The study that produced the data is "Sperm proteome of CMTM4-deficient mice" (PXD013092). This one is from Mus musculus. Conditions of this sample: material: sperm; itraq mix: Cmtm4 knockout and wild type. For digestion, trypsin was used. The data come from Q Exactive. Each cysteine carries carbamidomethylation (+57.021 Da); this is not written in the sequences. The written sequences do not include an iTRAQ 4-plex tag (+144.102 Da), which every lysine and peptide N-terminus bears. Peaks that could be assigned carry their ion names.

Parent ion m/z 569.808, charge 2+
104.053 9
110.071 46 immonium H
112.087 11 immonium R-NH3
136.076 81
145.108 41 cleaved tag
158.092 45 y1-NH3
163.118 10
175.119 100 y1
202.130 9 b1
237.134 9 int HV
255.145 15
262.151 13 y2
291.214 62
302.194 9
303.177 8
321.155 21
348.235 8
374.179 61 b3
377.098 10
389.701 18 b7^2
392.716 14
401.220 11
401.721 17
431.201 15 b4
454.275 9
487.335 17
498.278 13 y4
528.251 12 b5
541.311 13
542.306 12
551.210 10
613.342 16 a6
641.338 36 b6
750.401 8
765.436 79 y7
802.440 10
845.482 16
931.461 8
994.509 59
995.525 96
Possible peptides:
* GGDGPLHVSR	99%
Formula: C45[13C]3H79N16[15N]O15; Calculated monoisotopic mass: 1137.6013 Da; Share of listed intensity explained: 50%; Cleavages seen: 8 of 9; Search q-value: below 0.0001; Protein match: Choline dehydrogenase, mitochondrial (Chdh, Q8BJ64); Measured neutral mass: 1137.601 Da; Order not fixed by the main ion series: G2-D3